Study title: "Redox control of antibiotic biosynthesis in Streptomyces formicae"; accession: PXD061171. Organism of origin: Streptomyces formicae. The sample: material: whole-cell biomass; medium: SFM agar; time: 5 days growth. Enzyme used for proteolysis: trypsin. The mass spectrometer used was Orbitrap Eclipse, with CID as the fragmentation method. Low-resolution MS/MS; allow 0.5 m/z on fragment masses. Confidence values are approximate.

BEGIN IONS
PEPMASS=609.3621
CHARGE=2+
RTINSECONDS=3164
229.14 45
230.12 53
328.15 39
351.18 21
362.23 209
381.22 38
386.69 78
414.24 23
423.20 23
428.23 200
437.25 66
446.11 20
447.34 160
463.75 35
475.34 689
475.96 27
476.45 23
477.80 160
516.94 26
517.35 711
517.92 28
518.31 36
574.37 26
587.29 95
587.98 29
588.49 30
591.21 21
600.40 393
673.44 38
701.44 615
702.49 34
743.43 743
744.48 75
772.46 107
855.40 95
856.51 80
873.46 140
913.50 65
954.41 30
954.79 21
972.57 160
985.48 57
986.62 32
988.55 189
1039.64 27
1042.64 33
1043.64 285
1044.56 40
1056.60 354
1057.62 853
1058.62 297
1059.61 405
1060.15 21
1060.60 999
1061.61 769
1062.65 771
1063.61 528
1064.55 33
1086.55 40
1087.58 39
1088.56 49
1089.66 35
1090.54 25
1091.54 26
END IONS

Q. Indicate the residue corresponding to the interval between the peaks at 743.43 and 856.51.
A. The residue mass of leucine or isoleucine (L/I) is 113.08, which matches the gap of 113.08.

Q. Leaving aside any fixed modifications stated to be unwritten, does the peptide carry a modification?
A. Yes, report a TMTpro tag on the N-terminus.

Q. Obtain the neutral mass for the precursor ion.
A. It is 1216.710 Da, since (m/z − 1.00728) × 2 gives that value.

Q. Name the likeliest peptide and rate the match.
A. (tmtpro)-GIPEATVAR [99%]

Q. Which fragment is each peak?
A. 229.14 = y2-NH3; 328.15 = y3-NH3; 362.23 = b1; 428.23 = y4-H2O; 447.34 = a2; 475.34 = b2; 517.35 = y5; 600.40 = precursor-H2O^2+; 673.44 = a4; 701.44 = b4; 702.49 = b4 iso1; 743.43 = y7; 772.46 = b5; 855.40 = b6-H2O; 856.51 = y8; 873.46 = b6; 972.57 = b7; 1043.64 = b8; 1044.56 = b8 iso1